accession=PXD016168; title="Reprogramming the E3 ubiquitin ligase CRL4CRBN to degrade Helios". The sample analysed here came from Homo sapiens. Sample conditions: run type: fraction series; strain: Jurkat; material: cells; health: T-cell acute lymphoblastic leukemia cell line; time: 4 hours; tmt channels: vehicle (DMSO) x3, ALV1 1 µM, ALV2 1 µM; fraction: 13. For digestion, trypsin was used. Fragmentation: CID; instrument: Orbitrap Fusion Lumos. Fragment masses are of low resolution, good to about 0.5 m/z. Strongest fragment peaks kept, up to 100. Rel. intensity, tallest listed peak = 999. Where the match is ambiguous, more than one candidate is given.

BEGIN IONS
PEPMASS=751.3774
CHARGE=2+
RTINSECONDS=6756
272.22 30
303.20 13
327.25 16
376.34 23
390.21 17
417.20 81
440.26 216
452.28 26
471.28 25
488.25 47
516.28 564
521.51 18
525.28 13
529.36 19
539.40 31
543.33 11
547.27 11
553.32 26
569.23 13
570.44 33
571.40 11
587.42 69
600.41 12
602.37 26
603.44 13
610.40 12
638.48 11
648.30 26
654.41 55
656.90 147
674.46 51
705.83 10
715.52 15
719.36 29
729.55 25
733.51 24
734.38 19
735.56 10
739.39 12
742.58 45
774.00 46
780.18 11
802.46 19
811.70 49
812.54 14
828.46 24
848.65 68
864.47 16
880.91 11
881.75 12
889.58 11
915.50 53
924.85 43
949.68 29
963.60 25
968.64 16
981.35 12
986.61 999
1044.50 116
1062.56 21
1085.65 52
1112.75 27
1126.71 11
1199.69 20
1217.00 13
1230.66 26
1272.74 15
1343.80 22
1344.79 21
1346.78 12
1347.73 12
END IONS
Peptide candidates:
- [Acetyl]-M[Oxidation]LNVPSQSFPAPR [0.99]
Mods: acetylation on the N-terminus and oxidation on M1; Molecular formula: C66H104N18O20S; Backbone bonds with an ion: 8 of 12; Protein: Cytochrome b5 reductase 4 (CYB5R4, Q7L1T6); Location: 1-13; Neutral mass: 1500.740 Da; Residues the ladder does not order: P5-Q7, P10-A11, P12-R13
Annotation: y9 at 986.61; b4 at 516.28; y4 at 440.26; y12++ at 656.90; b9-H2O at 1044.50; b3 at 417.20; y5 at 587.42; b8 at 915.50; y10 at 1085.65; y6 at 674.46; a4 at 488.25; prec-H2O++ at 742.58; y5-NH3 at 570.44; y2 at 272.22; b11 at 1230.66; b7 at 828.46; b9 at 1062.56; y11 at 1199.69; y5-NH3 13C at 571.40